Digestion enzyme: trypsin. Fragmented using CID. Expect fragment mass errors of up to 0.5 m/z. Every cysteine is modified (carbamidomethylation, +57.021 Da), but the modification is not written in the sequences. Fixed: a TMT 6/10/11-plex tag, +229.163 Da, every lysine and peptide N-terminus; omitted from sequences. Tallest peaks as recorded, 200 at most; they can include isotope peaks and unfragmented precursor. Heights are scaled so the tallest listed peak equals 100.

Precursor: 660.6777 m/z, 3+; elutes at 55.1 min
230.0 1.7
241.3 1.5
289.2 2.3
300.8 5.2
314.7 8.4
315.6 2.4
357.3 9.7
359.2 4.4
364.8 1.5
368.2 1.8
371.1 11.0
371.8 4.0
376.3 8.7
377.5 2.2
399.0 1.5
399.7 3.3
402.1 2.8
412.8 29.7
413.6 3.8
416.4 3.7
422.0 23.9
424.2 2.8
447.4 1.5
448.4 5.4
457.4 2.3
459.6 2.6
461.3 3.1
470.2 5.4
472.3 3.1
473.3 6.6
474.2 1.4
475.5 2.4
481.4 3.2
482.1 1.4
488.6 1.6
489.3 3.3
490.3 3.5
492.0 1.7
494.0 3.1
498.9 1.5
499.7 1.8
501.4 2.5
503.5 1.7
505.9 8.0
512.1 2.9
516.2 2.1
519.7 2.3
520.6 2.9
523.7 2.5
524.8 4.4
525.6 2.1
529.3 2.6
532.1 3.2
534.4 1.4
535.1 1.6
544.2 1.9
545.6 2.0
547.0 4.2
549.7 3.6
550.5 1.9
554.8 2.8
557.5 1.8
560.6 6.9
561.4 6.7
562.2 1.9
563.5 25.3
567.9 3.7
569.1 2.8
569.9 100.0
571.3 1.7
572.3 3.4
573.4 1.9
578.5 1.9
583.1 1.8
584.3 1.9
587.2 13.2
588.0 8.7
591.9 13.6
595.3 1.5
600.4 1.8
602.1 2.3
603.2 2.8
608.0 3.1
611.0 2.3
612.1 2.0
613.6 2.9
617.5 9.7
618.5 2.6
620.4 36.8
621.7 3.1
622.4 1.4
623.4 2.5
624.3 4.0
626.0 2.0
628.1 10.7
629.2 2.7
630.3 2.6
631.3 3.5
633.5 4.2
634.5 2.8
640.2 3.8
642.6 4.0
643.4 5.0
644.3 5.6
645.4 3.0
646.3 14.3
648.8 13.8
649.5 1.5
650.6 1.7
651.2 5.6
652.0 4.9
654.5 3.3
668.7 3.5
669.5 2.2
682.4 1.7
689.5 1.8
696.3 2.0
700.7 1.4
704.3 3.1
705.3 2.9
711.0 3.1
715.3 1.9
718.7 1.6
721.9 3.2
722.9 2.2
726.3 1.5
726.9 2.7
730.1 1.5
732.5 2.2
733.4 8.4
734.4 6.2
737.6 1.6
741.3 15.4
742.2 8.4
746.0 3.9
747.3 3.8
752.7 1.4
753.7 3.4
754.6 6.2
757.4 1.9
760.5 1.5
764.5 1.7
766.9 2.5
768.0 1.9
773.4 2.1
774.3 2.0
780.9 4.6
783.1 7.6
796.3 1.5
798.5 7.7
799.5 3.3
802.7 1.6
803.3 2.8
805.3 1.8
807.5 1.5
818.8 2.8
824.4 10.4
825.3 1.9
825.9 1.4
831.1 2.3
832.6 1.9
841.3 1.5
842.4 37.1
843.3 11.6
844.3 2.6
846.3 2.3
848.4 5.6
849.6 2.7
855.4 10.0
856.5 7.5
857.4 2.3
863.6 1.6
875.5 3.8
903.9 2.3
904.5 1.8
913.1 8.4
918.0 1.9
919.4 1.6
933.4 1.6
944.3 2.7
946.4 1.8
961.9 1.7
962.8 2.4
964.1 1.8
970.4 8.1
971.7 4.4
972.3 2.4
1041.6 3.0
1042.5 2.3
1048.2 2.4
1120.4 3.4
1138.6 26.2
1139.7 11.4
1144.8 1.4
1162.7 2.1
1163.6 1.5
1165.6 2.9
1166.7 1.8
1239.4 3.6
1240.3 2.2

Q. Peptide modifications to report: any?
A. None.

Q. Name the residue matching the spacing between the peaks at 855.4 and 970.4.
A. The separation is 115.0, consistent with aspartate (D) at residue mass 115.0.

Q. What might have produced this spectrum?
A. GHGFITPADGGPDIFLH
Certainty: secure

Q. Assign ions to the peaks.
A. b4^2 = 314.7; b5^2 or y6^2 = 371.1; b6^2 = 422.0; b2 = 424.2; b9^2 = 563.5; y11^2 = 569.9; b10^2 = 591.9; y12^2 or b11^2 = 620.4; b4 = 628.1; b4 M+1 = 629.2; y5 = 644.3; y5 M+1 = 645.4; y6 or b5 = 741.3; b6-H2O = 824.4; b6-H2O M+1 = 825.3; b6 = 842.4; b6 M+1 = 843.3; y8 = 855.4; b16^2 = 913.1; y9 = 970.4; y11 = 1138.6; y11 M+1 = 1139.7

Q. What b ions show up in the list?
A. b2, b4, b6, b9, b10 and b16.

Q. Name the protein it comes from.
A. Calcium-regulated heat-stable protein 1 (CARHSP1, Q9Y2V2), residues 75 to 91.

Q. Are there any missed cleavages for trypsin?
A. None.